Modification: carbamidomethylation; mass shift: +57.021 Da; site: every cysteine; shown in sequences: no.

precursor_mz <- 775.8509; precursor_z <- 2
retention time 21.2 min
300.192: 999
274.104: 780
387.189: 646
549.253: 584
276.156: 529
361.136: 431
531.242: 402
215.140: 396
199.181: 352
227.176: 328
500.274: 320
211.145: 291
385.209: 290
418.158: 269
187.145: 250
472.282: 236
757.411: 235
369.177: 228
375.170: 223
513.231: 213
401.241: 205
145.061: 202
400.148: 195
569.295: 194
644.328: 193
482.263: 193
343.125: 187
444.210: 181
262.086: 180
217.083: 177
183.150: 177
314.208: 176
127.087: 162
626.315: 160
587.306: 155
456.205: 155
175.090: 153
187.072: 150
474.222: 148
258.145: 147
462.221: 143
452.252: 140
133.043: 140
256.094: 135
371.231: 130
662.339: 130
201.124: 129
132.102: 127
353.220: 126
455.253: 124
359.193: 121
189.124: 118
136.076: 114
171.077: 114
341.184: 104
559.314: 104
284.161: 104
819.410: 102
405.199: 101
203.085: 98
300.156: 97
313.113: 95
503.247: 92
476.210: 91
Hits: {"AMEEDGVDEVSEIK": "very low"}
Neutral mass: 1549.687 Da
Interpreted peaks:
300.192: 999 (?)
274.104: 780 (?)
387.189: 646 (?)
549.253: 584 (?)
276.156: 529 (?)
361.136: 431 (?)
531.242: 402 (?)
215.140: 396 (?)
199.181: 352 (?)
227.176: 328 (?)
500.274: 320 (?)
211.145: 291 (?)
385.209: 290 (?)
418.158: 269 (?)
187.145: 250 (?)
472.282: 236 (?)
757.411: 235 (?)
369.177: 228 (?)
375.170: 223 (?)
513.231: 213 (?)
401.241: 205 (?)
145.061: 202 (?)
400.148: 195 (?)
569.295: 194 (?)
644.328: 193 (?)
482.263: 193 (?)
343.125: 187 (?)
444.210: 181 (?)
262.086: 180 (?)
217.083: 177 (?)
183.150: 177 (?)
314.208: 176 (?)
127.087: 162 (?)
626.315: 160 (?)
587.306: 155 (?)
456.205: 155 (?)
175.090: 153 (a2)
187.072: 150 (?)
474.222: 148 (?)
258.145: 147 (?)
462.221: 143 (?)
452.252: 140 (?)
133.043: 140 (?)
256.094: 135 (?)
371.231: 130 (y3-18)
662.339: 130 (?)
201.124: 129 (?)
132.102: 127 (?)
353.220: 126 (?)
455.253: 124 (?)
359.193: 121 (?)
189.124: 118 (?)
136.076: 114 (?)
171.077: 114 (?)
341.184: 104 (?)
559.314: 104 (?)
284.161: 104 (?)
819.410: 102 (y7)
405.199: 101 (?)
203.085: 98 (b2)
300.156: 97 (?)
313.113: 95 (?)
503.247: 92 (?)
476.210: 91 (?)

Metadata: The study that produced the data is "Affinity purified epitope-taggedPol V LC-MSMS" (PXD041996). This one is from Arabidopsis thaliana. Sample details: strain: T87 cell line; material: cultured cells; genotype: stably expressing 3xFLAG-10xHis-NRPE1 and GFP; extract: anti-FLAG affinity purified Pol V complex; medium: JPL3 medium. Peptides were produced with trypsin as the protease. MS2 spectra: HCD, acquired on Q Exactive.